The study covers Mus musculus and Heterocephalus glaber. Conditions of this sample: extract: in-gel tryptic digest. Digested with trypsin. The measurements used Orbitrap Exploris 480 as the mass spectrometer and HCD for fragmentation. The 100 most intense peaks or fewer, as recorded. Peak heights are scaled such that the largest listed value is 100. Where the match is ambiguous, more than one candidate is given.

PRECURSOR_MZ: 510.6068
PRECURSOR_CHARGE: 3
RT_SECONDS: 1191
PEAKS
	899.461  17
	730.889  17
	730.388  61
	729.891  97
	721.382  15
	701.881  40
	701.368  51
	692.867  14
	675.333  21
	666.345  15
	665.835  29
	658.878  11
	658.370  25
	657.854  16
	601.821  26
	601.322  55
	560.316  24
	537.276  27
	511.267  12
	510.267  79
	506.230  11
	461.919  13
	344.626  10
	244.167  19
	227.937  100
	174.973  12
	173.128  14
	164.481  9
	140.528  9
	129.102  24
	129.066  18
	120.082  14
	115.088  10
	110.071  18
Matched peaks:
560.32 → y4
675.33 → y5
601.32 → y9^2
657.85 → y10^2
701.37 → y11^2
729.89 → y12^2
129.07 → b2
129.10 → y1-18
899.46 → y7-18
692.87 → y11-17^2
721.38 → y12-17^2
601.82 → y9^2 M+1
730.39 → y12^2 M+1
730.89 → y12^2 M+2
Leading candidate: AGSLQRELDQERK
Probability: 0.99
PTMs: none
Formula: C62H108N22O23
Theoretical neutral mass: 1528.7958 Da
Backbone bonds with an ion: 6 of 12
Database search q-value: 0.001
Precursor neutral mass: 1528.799 Da
Order not shown by the fragments: Q5-L8, Q10-K13